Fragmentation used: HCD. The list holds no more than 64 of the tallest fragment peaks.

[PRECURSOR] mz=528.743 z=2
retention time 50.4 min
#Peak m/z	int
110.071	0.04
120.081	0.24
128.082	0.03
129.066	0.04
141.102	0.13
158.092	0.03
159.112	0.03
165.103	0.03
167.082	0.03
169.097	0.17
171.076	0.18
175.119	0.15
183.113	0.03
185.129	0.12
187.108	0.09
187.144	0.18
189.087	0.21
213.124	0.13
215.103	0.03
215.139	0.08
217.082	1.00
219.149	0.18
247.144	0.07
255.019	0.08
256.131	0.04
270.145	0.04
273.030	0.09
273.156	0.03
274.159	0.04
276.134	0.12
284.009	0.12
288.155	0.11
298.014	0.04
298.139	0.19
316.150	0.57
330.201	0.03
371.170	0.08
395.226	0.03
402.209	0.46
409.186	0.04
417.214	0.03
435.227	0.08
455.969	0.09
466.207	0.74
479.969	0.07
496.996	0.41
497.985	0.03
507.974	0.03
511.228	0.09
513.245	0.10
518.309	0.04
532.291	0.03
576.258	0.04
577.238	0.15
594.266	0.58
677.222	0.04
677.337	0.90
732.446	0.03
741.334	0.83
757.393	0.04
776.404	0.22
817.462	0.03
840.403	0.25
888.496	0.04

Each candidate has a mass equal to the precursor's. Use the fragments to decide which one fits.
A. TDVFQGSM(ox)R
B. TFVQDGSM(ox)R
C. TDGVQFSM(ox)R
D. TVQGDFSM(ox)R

Option A.

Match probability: 99%
Fragment ions: 120.081 (imm. F), 158.092 (y1-NH3), 175.119 (y1), 187.108 (internal DV-CO), 189.087 (a2), 215.103 (internal DV), 217.082 (b2), 219.149 (internal VF-CO), 247.144 (internal VF), 276.134 (internal FQ), 288.155 (a3), 298.139 (b3-H2O), 316.150 (b3), 371.170 (y6(2+)), 402.209 (y4-CH4SO), 409.186 (y3), 466.207 (y4), 576.258 (y5-H2O), 577.238 (y5-NH3), 594.266 (y5), 677.337 (y6-CH4SO), 741.334 (y6), 776.404 (y7-CH4SO), 840.403 (y7)